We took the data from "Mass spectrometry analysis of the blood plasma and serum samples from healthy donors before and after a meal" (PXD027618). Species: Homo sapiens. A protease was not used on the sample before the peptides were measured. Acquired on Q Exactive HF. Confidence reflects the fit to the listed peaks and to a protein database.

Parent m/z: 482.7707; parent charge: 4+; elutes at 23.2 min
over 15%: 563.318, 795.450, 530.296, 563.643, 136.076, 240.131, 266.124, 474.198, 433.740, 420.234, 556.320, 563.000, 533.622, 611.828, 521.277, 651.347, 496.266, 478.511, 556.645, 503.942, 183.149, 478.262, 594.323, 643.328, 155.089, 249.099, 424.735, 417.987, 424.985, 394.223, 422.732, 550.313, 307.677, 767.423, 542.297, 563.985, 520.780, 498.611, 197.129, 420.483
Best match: HQKISSGKSSPFKVSPLT
Probability correct: 0.90
Mass error: +0.5 ppm | Backbone bonds with an ion: 5 of 17 | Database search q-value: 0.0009 | From protein: Caveolae-associated protein 2 (CAVIN2, O95810) | Location: 279-296 | Residues the ladder does not order: H1-Q2, I4-K8, P11-S15, P16-T18
Ion assignments:
249.099 b2-NH3
266.124 b2
394.223 b3
424.735 b8-H2O²⁺
433.740 b8²⁺
478.262 p-H2O⁴⁺
478.511 p-NH3⁴⁺
520.780 b10²⁺
533.622 b15³⁺